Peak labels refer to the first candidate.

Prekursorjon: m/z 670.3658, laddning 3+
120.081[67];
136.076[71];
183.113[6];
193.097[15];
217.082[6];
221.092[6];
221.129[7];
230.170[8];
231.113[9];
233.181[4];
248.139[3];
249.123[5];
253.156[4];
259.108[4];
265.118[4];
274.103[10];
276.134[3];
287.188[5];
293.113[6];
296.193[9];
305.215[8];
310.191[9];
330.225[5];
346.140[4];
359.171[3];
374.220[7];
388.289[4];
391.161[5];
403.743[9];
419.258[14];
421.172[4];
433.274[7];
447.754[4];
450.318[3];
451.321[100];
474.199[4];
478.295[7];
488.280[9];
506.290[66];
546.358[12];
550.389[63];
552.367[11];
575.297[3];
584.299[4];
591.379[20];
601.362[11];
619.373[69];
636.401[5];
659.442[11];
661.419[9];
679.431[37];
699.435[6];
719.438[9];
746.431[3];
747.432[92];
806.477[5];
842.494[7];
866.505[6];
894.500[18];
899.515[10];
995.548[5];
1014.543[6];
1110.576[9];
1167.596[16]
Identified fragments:
mz,ion
120.08,Imm-F
136.08,Imm-Y
193.10,int. GY-CO
217.08,int. TD
221.09,int. GY
221.13,int. FT-CO
231.11,int. FT-H2O
248.14,int. QF-CO
249.12,int. FT
265.12,int. YE-CO
274.10,int. TDG
276.13,int. QF
293.11,int. YE
305.22,tag ion
419.26,b1
421.17,int. FTDG
451.32,y1
478.30,a2
488.28,b2-H2O
506.29,b2
550.39,y2
591.38,a3
601.36,b3-H2O
619.37,b3
661.42,y3-H2O
679.43,y3
719.44,a4
747.43,b4
842.49,y4
866.51,a5
894.50,b5
899.52,y5
995.55,b6
1014.54,y6
1110.58,b7
1167.60,b8
Likeliest peptide: [TMTpro]-NSIQFTDGYEVK[TMTpro]
Est. probability: 99%
Precursor error: -0.3 ppm
Share of listed intensity explained: 83%
From protein: Ribosomal protein S6 kinase alpha-3 (RPS6KA3, P51812)
Location: 414-425
Protein's organism: Homo sapiens

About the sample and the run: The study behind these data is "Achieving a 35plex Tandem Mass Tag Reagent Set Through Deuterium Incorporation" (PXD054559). The analysed material came from Homo sapiens. The sample: material: cells. Protein digestion was performed with trypsin. Fragmentation: HCD.